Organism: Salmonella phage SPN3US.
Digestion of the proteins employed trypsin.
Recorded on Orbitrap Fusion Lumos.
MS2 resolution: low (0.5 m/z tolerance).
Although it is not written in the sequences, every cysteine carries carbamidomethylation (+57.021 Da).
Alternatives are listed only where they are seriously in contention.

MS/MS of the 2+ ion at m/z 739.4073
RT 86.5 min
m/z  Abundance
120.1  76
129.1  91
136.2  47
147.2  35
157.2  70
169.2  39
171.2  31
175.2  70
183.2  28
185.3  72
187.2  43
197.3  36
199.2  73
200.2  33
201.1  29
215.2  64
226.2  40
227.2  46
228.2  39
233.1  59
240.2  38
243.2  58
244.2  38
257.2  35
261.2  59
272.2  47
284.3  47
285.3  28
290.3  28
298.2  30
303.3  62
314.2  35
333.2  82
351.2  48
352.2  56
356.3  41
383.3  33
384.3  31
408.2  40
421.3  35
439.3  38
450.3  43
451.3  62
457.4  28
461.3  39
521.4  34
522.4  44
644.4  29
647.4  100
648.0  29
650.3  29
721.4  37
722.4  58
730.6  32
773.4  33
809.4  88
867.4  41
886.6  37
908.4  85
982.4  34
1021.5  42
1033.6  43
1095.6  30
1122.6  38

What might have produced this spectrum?
ELLTLVSGYMVPR 99%

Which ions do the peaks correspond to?
136.2 immonium Y, 157.2 y1-H2O, 175.2 y1, 215.2 a2, 243.2 b2, 272.2 y2, 356.3 b3, 439.3 b4-H2O, 457.4 b4, 647.4 y5-H2O, 722.4 y6, 730.6 parent-H2O^2, 809.4 y7, 908.4 y8, 1021.5 y9, 1122.6 y10

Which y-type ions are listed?
y1, y2, y6, y7, y8, y9 and y10.

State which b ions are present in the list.
b2, b3 and b4.

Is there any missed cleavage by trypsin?
Missed sites: 0.